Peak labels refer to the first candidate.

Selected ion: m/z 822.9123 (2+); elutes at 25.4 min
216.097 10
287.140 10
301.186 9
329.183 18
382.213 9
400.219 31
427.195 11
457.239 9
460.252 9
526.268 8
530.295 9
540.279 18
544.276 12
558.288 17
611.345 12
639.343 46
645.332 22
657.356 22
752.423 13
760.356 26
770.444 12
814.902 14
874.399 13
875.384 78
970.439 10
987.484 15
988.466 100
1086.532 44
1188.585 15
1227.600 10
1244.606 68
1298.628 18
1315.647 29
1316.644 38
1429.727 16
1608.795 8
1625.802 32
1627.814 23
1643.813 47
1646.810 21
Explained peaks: 216.097 b3, 301.186 a4, 329.183 b4, 382.213 b5-H2O, 400.219 b5, 457.239 b6, 460.252 y4, 530.295 a7, 540.279 b7-H2O, 544.276 y10++, 558.288 b7, 639.343 b8-H2O, 645.332 y6, 657.356 b8, 752.423 b9-H2O, 760.356 y7, 770.444 b9, 875.384 y8, 988.466 y9, 1188.585 y11, 1227.600 y12-H2O, 1298.628 y13-H2O, 1316.644 y13, 1429.727 y14
Candidate sequences:
  SGALAGTVLN[Deamidated]DANNQAK, confident
Explained intensity: 61% | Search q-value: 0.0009 | Species: Escherichia coli | Neutral mass: 1643.810 Da

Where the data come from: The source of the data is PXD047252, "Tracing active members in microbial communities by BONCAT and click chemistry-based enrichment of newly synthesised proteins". Species in the dataset: Saccharomyces cerevisiae and Escherichia coli str. K-12 substr. W3110. Digested with trypsin. Instrument used: Bruker Daltonics timsTOF series.